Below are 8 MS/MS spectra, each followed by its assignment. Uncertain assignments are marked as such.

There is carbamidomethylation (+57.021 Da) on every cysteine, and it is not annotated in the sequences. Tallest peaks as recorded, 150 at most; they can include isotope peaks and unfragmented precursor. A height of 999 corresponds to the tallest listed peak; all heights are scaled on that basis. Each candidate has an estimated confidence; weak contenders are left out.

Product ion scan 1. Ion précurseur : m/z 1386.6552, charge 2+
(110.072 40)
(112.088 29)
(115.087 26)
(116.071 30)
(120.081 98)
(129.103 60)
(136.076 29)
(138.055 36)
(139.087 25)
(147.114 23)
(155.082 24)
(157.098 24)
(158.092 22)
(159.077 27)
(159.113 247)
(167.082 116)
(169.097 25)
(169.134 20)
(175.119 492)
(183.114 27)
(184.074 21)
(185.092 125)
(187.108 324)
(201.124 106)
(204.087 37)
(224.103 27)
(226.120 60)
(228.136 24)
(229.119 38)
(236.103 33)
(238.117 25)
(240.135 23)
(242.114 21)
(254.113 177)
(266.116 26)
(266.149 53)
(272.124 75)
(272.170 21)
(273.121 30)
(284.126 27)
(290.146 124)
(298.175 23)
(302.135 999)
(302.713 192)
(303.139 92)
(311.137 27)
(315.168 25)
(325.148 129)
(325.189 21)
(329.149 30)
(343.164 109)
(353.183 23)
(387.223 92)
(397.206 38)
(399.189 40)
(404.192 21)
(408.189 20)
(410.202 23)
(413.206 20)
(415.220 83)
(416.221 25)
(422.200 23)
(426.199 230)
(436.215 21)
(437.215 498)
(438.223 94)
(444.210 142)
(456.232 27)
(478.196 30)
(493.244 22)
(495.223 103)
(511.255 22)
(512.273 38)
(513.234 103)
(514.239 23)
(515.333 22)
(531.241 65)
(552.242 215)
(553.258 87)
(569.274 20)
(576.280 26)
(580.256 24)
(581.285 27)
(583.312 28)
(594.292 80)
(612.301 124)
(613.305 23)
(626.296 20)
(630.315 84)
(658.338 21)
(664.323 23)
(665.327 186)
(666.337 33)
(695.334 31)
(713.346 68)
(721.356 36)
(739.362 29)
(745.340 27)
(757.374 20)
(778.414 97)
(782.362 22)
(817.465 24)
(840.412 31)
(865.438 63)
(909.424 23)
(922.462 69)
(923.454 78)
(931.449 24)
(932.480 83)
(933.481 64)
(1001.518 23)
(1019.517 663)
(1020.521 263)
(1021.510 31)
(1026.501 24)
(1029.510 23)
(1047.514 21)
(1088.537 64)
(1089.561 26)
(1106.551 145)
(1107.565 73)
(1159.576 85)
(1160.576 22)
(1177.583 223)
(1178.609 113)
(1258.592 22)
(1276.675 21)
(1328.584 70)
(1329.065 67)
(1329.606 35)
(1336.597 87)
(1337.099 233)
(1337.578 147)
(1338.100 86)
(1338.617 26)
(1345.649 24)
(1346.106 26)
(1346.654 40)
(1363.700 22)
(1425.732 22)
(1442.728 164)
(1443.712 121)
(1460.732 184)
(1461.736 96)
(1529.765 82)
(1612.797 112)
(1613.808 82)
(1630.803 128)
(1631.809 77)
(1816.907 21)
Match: SVDLPSSATSVTS[Phospho]PSVASPGSILDFDR
Conf.: 0.90
Fragment ions: Imm-R-NH3 at 112.088; Imm-F at 120.081; int(PG) at 155.082; int(PS-CO) at 157.098; y1-NH3 at 158.092; int(SA) at 159.077; a2 at 159.113; int(PS-H2O) at 167.082; b2-H2O at 169.097; y1 at 175.119; int(VT-H2O) at 183.114; int(PS) at 185.092; b2 at 187.108; int(VT) at 201.124; int(SPG-H2O) at 224.103; int(DL) at 229.119; int(SPG) at 242.114; int(PSS-H2O) at 254.113; int(PSS) at 272.124; y2-NH3 at 273.121; b3-H2O at 284.126; y2 at 290.146; int(LPS) at 298.175; b3 at 302.135; b3 isotope at 303.139; int(SPGS) at 329.149; int(PSSA) at 343.164; a4 at 387.223; b4-H2O at 397.206; int(DLPS) at 413.206; b4 at 415.220; b4 isotope at 416.221; y3 at 437.215; y3 isotope at 438.223; int(PSSAT) at 444.210; b5 at 512.273; int(PSSATS) at 531.241; y4 at 552.242; int(PGSILD) at 583.312; y5 at 665.327; y5 isotope at 666.337; b8-H2O at 739.362; b8 at 757.374; y6 at 778.414; b9-H2O at 840.412; y7 at 865.438; y8 at 922.462; y8 isotope at 923.454; y9 at 1019.517; y9 isotope at 1020.521; y9 2nd isotope at 1021.510; b11-H2O at 1026.501; y10-H2O at 1088.537; y10 at 1106.551; y10 isotope at 1107.565; y11-H2O at 1159.576; y11-H2O isotope at 1160.576; y11 at 1177.583; y13-NH3 at 1346.654; y13 at 1363.700; y14-H2O at 1442.728; y14-NH3 at 1443.712; y14 at 1460.732; y14 isotope at 1461.736; y15-H3PO4 at 1529.765; y16-H3PO4 at 1630.803; y16-H3PO4 isotope at 1631.809; y18-H3PO4 at 1816.907

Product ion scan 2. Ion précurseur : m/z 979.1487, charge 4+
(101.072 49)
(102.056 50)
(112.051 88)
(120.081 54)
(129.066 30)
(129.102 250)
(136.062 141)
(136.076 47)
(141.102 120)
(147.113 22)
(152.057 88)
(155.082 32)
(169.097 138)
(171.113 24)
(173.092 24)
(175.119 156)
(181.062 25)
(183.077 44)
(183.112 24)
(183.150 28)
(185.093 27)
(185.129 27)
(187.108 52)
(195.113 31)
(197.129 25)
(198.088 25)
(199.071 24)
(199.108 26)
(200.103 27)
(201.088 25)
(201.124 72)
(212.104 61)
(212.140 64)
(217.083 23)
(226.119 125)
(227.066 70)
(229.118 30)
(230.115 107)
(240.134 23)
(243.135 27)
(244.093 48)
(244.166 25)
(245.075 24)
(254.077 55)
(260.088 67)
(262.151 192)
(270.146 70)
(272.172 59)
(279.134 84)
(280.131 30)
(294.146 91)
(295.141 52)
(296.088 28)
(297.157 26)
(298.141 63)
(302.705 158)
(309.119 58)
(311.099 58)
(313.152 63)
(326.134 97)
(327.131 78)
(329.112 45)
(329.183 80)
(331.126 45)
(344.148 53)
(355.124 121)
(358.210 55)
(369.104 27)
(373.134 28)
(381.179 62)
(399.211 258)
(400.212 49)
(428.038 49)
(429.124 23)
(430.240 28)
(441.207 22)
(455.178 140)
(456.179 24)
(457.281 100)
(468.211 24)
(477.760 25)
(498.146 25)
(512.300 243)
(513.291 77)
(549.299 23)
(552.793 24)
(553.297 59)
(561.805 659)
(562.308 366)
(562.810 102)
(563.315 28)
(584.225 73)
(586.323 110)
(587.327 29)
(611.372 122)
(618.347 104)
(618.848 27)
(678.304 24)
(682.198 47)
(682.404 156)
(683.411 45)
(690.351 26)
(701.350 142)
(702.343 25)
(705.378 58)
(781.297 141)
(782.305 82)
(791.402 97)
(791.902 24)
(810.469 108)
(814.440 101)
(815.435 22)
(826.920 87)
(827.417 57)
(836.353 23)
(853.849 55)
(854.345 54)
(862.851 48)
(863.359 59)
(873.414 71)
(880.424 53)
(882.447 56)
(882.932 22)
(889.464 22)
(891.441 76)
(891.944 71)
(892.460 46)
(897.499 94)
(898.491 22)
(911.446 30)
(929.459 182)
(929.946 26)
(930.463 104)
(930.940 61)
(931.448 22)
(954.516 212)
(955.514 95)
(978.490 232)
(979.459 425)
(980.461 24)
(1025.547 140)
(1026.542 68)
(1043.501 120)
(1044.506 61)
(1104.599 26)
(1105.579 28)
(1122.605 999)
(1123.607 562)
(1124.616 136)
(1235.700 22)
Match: unknown

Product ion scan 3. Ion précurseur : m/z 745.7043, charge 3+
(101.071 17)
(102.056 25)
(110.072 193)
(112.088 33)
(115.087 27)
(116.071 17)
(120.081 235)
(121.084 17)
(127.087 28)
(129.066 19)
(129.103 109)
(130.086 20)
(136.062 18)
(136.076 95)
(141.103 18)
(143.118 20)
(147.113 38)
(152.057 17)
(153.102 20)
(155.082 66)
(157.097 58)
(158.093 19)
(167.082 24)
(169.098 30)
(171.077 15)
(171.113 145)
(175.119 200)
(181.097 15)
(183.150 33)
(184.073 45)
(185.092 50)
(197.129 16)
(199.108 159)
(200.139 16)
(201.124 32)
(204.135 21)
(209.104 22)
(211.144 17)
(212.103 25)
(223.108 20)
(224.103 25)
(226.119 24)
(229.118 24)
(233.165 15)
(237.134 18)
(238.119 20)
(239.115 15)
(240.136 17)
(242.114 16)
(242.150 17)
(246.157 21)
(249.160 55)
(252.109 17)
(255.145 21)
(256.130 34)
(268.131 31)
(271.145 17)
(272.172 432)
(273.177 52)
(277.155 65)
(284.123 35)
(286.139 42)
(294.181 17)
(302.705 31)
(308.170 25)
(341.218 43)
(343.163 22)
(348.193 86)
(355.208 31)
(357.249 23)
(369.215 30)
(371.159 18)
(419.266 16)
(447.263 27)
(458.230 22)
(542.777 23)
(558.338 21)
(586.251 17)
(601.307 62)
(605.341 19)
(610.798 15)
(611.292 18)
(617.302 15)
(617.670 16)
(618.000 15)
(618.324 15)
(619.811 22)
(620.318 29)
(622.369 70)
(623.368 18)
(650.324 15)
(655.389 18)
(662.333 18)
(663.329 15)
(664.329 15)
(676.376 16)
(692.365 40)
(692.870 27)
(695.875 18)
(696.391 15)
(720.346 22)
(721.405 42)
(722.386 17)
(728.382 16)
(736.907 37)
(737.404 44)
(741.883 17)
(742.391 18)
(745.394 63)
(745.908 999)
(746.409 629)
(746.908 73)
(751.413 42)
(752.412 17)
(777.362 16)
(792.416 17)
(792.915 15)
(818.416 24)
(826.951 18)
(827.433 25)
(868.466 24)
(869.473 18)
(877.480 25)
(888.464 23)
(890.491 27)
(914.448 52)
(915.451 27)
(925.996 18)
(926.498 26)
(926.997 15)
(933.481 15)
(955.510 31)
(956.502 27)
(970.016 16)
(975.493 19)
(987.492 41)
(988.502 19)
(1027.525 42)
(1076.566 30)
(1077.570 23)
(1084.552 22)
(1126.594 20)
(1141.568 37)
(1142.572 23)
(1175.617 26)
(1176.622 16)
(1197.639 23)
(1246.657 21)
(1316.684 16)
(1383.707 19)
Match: TPSPTGIVHAVSTHEGPIT[Phospho]PR via the M+1 peak
Conf.: 0.99
Fragment ions: Imm-E at 102.056; Imm-H at 110.072; Imm-R-NH3 at 112.088; y1-NH3 at 158.093; a2 at 171.113; y1 at 175.119; b2-H2O at 181.097; b2 at 199.108; int(PTG-H2O) at 238.119; y2-NH3 at 255.145; int(PTG) at 256.130; b3-H2O at 268.131; y2 at 272.172; y2 isotope at 273.177; int(EGP) at 284.123; b3 at 286.139; int(VHA) at 308.170; int(SPTG) at 343.163; y3-H3PO4 at 355.208; int(PTGI) at 369.215; int(PTGIVH) at 605.341; y6-H3PO4 at 622.369; y6-H3PO4 isotope at 623.368; y18 3+ at 650.324; y13-H3PO4 2+ at 692.365; y13-H3PO4 2+ isotope at 692.870; y6 at 720.346; y7-H3PO4 at 751.413; y7-H3PO4 isotope at 752.412; y16-H3PO4 2+ at 826.951; y17-H3PO4 2+ at 877.480; y8-H3PO4 at 888.464; y18-H3PO4 2+ at 925.996; y18-H3PO4 2+ isotope at 926.498; y18-H3PO4 2+ 2nd isotope at 926.997; y11-H3PO4 at 1175.617; y11-H3PO4 isotope at 1176.622; y12-H3PO4 at 1246.657; y13-H3PO4 at 1383.707

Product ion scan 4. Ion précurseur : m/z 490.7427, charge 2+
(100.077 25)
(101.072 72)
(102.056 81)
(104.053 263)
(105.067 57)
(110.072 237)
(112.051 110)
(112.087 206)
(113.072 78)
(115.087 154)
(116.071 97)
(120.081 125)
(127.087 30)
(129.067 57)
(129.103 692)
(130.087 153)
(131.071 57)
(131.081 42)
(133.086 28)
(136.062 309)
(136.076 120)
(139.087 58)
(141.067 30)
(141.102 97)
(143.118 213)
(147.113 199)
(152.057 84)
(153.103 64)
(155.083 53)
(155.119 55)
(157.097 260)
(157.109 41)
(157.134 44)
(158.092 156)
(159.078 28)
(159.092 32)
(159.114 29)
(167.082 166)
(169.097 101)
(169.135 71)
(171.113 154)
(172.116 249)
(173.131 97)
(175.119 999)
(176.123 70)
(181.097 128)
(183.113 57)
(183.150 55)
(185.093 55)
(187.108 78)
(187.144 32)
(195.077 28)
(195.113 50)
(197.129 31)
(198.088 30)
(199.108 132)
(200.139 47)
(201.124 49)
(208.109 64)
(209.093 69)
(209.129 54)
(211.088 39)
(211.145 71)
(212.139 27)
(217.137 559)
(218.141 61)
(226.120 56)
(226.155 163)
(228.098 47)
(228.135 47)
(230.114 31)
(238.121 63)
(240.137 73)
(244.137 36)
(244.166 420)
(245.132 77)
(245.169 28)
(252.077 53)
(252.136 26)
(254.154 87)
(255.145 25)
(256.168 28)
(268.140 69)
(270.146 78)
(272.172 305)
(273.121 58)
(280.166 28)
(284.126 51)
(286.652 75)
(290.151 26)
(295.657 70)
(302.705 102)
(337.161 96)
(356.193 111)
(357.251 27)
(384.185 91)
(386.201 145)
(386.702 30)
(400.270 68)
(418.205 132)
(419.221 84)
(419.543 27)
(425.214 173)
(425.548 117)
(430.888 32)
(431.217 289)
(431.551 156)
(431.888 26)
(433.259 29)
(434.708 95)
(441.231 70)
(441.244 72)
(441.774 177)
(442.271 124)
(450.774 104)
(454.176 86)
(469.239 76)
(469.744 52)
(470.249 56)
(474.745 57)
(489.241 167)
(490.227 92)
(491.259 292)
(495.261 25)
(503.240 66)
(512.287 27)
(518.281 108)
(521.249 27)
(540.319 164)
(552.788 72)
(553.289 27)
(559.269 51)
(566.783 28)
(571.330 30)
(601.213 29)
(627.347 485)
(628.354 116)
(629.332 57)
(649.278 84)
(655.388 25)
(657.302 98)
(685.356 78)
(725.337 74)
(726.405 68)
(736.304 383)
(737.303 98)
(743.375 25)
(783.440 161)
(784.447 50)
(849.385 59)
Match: VGVSGGS[Phospho]LPK
Conf.: 0.80
Alternative assignments: VGVS[Phospho]GGSLPK, 0.15
Fragment ions for the leading candidate: a2 at 129.103; y1-NH3 at 130.087; b2-H2O at 139.087; y1 at 147.113; b2 at 157.097; y2-H2O at 226.155; y2 at 244.166; y2 isotope at 245.169; b3 at 256.168; y3 at 357.251; y6-H3PO4 at 540.319; y7-H3PO4 at 627.347; y7-H3PO4 isotope at 628.354; y7 at 725.337; y8-H3PO4 at 726.405; y9-H3PO4 at 783.440; y9-H3PO4 isotope at 784.447

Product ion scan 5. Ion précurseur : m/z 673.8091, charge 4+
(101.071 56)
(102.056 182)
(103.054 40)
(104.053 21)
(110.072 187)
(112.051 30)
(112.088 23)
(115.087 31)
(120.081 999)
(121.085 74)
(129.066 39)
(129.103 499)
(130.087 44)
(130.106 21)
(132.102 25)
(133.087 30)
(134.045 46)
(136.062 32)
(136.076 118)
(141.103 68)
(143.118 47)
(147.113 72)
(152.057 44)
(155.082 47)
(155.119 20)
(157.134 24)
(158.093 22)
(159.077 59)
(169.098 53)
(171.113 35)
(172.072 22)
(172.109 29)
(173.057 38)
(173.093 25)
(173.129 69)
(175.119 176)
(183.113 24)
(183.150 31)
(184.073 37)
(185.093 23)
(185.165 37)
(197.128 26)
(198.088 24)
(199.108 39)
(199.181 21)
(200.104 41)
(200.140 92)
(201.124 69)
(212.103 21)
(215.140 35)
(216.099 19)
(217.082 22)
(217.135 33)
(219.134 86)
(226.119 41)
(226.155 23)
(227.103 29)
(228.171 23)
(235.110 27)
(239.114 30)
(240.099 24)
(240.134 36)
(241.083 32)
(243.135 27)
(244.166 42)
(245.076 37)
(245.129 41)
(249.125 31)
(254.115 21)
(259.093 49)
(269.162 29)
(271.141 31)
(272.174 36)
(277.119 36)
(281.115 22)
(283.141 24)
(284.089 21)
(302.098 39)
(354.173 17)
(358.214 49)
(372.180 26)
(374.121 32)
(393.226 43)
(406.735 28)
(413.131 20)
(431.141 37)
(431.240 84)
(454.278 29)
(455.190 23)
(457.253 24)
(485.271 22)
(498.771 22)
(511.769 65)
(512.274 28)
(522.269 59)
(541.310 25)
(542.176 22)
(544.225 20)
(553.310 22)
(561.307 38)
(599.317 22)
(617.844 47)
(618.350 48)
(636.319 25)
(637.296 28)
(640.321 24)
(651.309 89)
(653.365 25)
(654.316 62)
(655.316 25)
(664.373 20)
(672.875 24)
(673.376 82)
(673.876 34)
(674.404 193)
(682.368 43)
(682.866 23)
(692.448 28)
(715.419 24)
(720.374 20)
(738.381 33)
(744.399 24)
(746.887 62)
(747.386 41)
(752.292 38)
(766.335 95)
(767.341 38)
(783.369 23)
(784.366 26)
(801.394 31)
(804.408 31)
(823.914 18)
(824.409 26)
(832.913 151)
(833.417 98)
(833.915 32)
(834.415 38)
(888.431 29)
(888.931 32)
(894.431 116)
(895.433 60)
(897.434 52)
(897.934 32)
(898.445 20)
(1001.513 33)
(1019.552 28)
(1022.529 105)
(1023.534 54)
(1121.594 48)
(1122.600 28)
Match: AKS[Phospho]VNGDFEGDEELVKKDEEFAR
Conf.: 0.99
Fragment ions: Imm-E at 102.056; Imm-R-NH3 at 112.088; Imm-F at 120.081; Imm-F isotope at 121.085; y1-NH3 at 158.093; int(NG) at 172.072; int(GD) at 173.057; y1 at 175.119; b2-NH3 at 183.113; b3 2+ at 184.073; b2 at 200.140; int(EL-CO) at 215.140; int(DE-CO) at 217.082; int(VK) at 228.171; int(EE-H2O) at 241.083; int(EL) at 243.135; int(DE) at 245.076; int(FE-CO) at 249.125; int(EE) at 259.093; b3-H3PO4 at 269.162; int(VNG) at 271.141; int(FE) at 277.119; int(EGD-H2O) at 284.089; int(EGD) at 302.098; int(EEL-H2O) at 354.173; int(EEL) at 372.180; int(DEE) at 374.121; y3 at 393.226; int(EGDE) at 431.141; y8 2+ at 511.769; y8 2+ isotope at 512.274; y4 at 522.269; y9 2+ at 561.307; y10 2+ at 617.844; y10 2+ isotope at 618.350; y5 at 651.309; b7-H3PO4 at 654.316; b7-H3PO4 isotope at 655.316; y11 2+ at 682.368; y11 2+ isotope at 682.866; y12-NH3 2+ at 738.381; y12 2+ at 746.887; y12 2+ isotope at 747.386; b7 at 752.292; y6 at 766.335; y6 isotope at 767.341; b8-H3PO4 at 801.394; y13 2+ at 804.408; y14-H2O 2+ at 823.914; y14-H2O 2+ isotope at 824.409; y14 2+ at 832.913; y14 2+ isotope at 833.417; y14 2+ 2nd isotope at 833.915; y14 2+ 3rd isotope at 834.415; y15-H2O 2+ at 888.431; y15-H2O 2+ isotope at 888.931; y7 at 894.431; y7 isotope at 895.433; y15 2+ at 897.434; y15 2+ isotope at 897.934; y15 2+ 2nd isotope at 898.445; y8 at 1022.529; y8 isotope at 1023.534; y9 at 1121.594; y9 isotope at 1122.600

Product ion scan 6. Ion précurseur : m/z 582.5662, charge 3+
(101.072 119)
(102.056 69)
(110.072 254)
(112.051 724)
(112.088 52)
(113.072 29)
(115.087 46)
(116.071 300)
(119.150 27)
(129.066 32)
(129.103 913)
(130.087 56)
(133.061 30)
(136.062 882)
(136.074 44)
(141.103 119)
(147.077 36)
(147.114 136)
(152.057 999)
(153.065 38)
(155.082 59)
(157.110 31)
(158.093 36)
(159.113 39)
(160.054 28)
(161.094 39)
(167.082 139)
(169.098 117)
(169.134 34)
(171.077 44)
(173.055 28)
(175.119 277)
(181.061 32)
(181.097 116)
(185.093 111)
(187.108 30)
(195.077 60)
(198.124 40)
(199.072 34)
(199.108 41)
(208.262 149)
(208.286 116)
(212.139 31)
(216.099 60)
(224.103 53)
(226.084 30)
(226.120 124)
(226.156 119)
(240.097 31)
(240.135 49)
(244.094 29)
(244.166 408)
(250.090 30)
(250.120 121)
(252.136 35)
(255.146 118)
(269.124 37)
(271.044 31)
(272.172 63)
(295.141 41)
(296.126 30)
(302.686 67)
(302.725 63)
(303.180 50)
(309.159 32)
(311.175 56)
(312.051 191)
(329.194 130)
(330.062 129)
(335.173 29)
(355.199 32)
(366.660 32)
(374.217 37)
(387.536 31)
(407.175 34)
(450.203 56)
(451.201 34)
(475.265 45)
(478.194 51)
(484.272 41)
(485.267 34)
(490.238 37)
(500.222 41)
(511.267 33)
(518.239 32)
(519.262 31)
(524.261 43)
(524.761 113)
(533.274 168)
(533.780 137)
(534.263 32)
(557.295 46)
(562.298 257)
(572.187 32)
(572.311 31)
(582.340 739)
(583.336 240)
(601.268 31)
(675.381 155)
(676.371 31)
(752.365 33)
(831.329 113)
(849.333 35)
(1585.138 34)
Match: none found

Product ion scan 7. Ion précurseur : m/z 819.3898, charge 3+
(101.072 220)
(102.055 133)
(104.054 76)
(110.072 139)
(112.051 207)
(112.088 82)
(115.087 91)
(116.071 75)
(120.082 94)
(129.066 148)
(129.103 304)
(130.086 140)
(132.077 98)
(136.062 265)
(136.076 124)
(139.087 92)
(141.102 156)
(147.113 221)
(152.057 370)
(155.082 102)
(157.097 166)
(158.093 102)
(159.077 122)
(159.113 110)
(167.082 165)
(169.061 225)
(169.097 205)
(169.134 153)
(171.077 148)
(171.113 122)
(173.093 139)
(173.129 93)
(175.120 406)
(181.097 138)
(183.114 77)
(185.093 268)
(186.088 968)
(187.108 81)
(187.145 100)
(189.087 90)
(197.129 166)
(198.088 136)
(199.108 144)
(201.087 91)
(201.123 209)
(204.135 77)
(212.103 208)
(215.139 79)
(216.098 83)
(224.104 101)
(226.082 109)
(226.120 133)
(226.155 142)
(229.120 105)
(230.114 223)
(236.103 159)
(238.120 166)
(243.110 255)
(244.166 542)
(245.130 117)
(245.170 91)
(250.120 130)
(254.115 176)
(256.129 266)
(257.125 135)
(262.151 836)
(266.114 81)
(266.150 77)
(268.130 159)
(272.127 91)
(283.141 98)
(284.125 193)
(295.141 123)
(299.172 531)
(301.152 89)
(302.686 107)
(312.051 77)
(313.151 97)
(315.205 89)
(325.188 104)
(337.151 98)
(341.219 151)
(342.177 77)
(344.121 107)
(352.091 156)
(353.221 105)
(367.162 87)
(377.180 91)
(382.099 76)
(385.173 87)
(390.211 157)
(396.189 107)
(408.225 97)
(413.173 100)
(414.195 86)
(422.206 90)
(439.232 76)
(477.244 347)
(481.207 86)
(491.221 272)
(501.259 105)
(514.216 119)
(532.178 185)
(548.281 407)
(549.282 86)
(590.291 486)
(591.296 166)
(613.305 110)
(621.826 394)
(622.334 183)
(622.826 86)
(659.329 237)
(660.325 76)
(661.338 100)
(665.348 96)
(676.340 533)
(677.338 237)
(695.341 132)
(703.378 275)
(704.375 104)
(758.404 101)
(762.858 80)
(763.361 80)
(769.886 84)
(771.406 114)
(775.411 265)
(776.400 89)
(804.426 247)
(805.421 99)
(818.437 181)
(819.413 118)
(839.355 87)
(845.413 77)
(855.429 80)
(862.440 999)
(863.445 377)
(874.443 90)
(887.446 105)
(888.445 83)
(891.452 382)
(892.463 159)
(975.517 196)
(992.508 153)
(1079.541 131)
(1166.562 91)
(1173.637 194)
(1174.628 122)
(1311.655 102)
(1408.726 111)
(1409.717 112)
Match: GQLMASAATTPSS[Phospho]PTISVQASTNR
Conf.: 0.80
Alternative assignments: GQLMASAATTPS[Phospho]SPTISVQASTNR, 0.10
Fragment ions for the leading candidate: Imm-Q at 101.072; Imm-M at 104.054; Imm-R-NH3 at 112.088; a2 at 158.093; b2-NH3 at 169.061; y1 at 175.120; b2 at 186.088; int(ASA-H2O) at 212.103; int(ASA) at 230.114; b3 at 299.172; int(ASAA) at 301.152; int(PSS[Phospho]) at 352.091; y3 at 390.211; y4 at 477.244; b5 at 501.259; y5 at 548.281; y5 isotope at 549.282; y12-H3PO4 2+ at 621.826; y12-H3PO4 2+ isotope at 622.334; y12-H3PO4 2+ 2nd isotope at 622.826; b7 at 659.329; b7 isotope at 660.325; y13-H3PO4 2+ at 665.348; y6 at 676.340; y6 isotope at 677.338; y14 2+ at 762.858; y14 2+ isotope at 763.361; y7 at 775.411; y8-NH3 at 845.413; y8 at 862.440; y8 isotope at 863.445; y9 at 975.517; y11 at 1173.637; y11 isotope at 1174.628

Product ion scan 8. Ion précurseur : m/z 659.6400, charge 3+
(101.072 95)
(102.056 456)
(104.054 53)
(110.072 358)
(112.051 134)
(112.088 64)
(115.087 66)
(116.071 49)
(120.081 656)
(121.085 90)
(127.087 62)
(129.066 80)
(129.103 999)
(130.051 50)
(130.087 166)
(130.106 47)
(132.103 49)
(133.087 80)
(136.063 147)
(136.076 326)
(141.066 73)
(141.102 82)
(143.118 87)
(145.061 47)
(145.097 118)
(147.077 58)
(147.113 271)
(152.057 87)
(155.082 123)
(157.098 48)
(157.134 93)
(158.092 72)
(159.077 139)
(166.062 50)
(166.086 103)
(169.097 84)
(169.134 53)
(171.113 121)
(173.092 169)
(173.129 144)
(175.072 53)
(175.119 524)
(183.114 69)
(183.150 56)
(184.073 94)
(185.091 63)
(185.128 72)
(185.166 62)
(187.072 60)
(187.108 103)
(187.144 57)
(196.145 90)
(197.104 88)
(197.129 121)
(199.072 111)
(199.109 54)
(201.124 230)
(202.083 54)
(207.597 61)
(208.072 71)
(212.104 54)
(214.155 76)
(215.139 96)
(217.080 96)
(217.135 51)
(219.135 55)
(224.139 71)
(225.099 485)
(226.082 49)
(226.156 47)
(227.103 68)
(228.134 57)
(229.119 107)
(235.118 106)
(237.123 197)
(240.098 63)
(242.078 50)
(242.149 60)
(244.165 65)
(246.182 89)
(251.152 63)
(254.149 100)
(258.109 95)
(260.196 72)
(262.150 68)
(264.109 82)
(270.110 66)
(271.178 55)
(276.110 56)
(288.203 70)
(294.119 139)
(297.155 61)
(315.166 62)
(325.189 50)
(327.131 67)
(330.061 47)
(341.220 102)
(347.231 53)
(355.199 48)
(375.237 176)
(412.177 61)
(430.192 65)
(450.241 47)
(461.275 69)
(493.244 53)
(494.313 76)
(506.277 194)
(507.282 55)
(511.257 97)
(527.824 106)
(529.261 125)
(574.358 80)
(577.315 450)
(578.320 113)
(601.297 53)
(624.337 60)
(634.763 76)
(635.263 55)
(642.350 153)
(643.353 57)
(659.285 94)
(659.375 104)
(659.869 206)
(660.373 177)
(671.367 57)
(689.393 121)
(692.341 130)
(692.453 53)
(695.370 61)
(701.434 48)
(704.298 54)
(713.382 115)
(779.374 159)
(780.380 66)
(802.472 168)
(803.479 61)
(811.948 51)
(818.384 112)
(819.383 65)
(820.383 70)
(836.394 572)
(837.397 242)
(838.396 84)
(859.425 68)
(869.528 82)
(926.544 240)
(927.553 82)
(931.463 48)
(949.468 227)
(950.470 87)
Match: unassigned

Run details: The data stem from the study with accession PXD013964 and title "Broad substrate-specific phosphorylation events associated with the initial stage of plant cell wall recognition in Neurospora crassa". The material is from Neurospora crassa. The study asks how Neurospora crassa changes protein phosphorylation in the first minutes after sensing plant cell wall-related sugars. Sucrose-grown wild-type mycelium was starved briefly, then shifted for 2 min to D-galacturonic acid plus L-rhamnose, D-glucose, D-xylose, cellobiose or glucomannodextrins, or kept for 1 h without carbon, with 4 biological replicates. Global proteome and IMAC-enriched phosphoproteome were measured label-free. The instrument used was Q Exactive.